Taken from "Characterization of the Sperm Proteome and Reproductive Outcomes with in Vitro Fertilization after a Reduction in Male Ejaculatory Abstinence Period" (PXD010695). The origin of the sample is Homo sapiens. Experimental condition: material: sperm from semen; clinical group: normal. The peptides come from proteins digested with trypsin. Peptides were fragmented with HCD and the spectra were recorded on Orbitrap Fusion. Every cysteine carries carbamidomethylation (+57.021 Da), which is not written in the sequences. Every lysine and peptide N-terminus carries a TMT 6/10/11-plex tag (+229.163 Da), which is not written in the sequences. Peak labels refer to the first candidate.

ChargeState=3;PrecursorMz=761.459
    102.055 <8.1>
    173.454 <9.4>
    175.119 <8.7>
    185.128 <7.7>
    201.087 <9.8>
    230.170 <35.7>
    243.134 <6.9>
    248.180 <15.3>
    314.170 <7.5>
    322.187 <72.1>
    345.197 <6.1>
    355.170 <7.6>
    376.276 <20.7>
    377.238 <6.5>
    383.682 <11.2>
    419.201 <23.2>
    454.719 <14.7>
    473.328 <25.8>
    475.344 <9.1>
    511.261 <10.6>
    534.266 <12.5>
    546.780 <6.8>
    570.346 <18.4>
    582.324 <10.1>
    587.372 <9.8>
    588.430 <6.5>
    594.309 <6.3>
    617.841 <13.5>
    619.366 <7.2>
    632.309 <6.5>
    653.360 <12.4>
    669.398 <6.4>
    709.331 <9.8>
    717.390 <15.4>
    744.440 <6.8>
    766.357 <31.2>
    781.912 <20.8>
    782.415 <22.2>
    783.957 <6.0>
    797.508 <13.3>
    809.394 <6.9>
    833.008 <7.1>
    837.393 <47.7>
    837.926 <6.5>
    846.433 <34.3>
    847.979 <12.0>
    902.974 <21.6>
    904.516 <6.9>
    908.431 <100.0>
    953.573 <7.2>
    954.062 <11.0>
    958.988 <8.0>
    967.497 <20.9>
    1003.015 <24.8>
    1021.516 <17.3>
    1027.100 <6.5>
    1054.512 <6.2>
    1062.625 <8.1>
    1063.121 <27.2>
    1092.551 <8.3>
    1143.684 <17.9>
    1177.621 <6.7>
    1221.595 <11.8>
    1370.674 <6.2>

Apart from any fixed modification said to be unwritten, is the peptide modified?
None to report.

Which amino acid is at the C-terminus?
Lysine, i.e. K.

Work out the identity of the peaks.
| m/z | ion |
|---|---|
| 376.276 | y1 |
| 475.344 | y2 |
| 588.430 | y3 |
| 1143.684 | y8 |
| 953.573 | y12++ |
| 377.238 | b1 |
| 619.366 | b3 |
| 570.346 | b5++ |
| 669.398 | b7++ |
| 847.979 | b10++ |
| 904.516 | b11++ |
| 102.055 | E immonium |
| 230.170 | tag ion |

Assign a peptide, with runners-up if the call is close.
FLEYKPTVEEIVK (confidence 99%)

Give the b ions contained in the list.
b1, b3, b5, b7, b10 and b11.

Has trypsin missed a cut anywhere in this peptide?
There are none.

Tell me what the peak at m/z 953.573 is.
The annotation at m/z 953.573 is y12++, which stands for the last 12 residues (LEYKPTVEEIVK), charge 2+.